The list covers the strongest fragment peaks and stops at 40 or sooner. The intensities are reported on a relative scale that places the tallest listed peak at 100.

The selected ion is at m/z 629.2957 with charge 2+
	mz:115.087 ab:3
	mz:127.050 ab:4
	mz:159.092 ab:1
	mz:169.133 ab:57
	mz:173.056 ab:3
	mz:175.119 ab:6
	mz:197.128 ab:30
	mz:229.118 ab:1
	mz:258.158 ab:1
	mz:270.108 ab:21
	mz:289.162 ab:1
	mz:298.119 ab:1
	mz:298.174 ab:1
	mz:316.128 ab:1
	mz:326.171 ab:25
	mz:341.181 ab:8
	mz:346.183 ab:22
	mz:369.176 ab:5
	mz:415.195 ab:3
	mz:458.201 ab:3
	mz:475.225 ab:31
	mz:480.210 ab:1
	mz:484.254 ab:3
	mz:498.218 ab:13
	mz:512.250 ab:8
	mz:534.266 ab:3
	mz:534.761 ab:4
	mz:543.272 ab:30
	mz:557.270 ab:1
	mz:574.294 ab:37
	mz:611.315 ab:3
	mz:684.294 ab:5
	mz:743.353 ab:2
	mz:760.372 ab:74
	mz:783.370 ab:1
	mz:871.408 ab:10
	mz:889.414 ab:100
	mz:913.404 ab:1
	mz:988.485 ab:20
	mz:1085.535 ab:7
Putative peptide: GDPVEWVEGNR (confidence 99%)
PTMs: none; Formula: C54H80N16O19; Explained intensity: 98%; Protein's organism: Homo sapiens; Residues whose order the peaks leave open: G1-D2
Assignments: imm W = 159.092; int. PV-28 = 169.133; b_2 = 173.056; y_1 = 175.119; int. PV = 197.128; int. VE = 229.118; b_3 = 270.108; y_2 = 289.162; int. EW-18 = 298.119; int. EW = 316.128; int. PVE = 326.171; a_4 = 341.181; y_3 = 346.183; b_4 = 369.176; int. VEW = 415.195; y_4-17 = 458.201; y_4 = 475.225; b_5-18 = 480.210; b_5 = 498.218; int. PVEW = 512.250; y_9-18^2 = 534.266; y_9-17^2 = 534.761; y_9^2 = 543.272; y_5-17 = 557.270; y_5 = 574.294; int. PVEWV = 611.315; b_6 = 684.294; y_6-17 = 743.353; y_6 = 760.372; b_7 = 783.370; y_7-18 = 871.408; y_7 = 889.414; y_8 = 988.485; y_9 = 1085.535

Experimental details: The sample was prepared from Homo sapiens. The peptide ions were fragmented by HCD.